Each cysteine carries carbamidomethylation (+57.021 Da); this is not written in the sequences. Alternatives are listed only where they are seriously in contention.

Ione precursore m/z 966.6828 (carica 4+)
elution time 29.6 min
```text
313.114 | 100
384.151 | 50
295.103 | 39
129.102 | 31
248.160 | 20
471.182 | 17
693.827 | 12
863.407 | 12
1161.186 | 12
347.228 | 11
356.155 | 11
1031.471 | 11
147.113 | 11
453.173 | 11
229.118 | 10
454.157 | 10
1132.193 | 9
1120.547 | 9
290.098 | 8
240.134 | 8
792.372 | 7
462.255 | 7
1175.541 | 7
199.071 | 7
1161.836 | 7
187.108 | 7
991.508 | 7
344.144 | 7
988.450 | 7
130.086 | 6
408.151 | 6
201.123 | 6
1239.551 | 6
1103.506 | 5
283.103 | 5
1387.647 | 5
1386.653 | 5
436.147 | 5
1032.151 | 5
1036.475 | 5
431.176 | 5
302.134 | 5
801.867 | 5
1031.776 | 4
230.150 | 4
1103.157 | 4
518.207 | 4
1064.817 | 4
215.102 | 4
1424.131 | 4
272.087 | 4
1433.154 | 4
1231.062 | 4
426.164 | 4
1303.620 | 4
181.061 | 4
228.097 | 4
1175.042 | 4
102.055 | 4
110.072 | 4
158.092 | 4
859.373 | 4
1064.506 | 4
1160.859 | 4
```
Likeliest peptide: [Gln->pyro-Glu]-QSNASSDVEVEEKETSVSKEDTDHEEKASNEDVTK
How sure: 99%
Formula: C155H247N43O72 | Protein match: PC4 and SFRS1-interacting protein (PSIP1, O75475) | Measured neutral mass: 3862.702 Da | Order not fixed by the main ion series: Q1-S2, S6-D7, V8-E9, V10-E12, K13-E14, T15-V17, S18-E20, T22-D23, H24-E25, S29-E31
Peak identities: b3 313.114, b4 384.151, b3-18 295.103, y1-18 129.102, y2 248.160, b5 471.182, y12(2+) 693.827, y8 863.407, y31(3+) isotope 1161.186, y3 347.228, a4 356.155, y18(2+) 1031.471, y1 147.113, b5-18 453.173, int VE 229.118, b5-17 454.157, y10 1120.547, int SSD 290.098, y7 792.372, y4 462.255, y21(2+) isotope 1175.541, b2 199.071, int SV 187.108, y9 991.508, int DVE 344.144, y26(3+) 988.450, y1-17 130.086, int VT 201.123, b23(2+) 1239.551, y10-17 1103.506, y12 isotope 1387.647, y12 1386.653, int SDVE 431.176, int SDV 302.134, y14(2+) 801.867, y2-18 230.150, int DV 215.102, y25-17(2+) 1424.131, int SSD-18 272.087, y23(2+) 1303.620, b2-18 181.061, y21(2+) 1175.042, imm(E) 102.055, imm(H) 110.072, y15(2+) 859.373, y28(3+) 1064.506, y31(3+) 1160.859

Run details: Sampled organism(s): Homo sapiens. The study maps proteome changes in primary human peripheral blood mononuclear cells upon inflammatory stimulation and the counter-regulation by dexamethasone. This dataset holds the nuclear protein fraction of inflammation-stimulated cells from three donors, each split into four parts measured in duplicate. Recorded for this sample: material: peripheral blood mononuclear cells; treatment: inflammatory stimulation; extract: nuclear proteins; method: Q Exactive LC-MS/MS. Digestion protease: trypsin. MS2 fragmentation method: HCD.